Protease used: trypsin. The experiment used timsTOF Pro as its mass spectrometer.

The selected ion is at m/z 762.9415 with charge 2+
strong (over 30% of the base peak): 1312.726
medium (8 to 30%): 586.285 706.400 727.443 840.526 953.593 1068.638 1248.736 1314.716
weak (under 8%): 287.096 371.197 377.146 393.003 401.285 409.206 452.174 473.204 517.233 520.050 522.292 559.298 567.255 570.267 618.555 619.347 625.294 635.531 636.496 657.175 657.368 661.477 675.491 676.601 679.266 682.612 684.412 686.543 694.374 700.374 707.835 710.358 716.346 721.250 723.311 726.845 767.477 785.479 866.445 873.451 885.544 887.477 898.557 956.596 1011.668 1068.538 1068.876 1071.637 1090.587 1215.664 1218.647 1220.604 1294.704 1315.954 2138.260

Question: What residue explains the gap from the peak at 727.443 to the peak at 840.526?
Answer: The interval measures 113.083 and matches leucine or isoleucine (L/I), residue mass 113.084.

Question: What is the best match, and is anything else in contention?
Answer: LVPM[+15.9949]DILPTQLLR (0.99)

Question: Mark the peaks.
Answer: y11 at 1312.726, y6 at 727.443, y7 at 840.526, y9 at 1068.638, internal PM[+15.9949]DIL at 586.285, y12^2 at 706.400, y11-18 at 1294.704, internal PM[+15.9949]DI at 473.204, y10 at 1215.664, y3 at 401.285

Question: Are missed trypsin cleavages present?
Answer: None were missed.

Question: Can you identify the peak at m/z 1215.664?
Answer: The peak at m/z 1215.664 is assigned to y10, which represents the last 10 residues (MDILPTQLLR), charge 1+.

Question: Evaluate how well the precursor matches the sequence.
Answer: The calculated m/z is 762.9445, so the error is -4.0 ppm.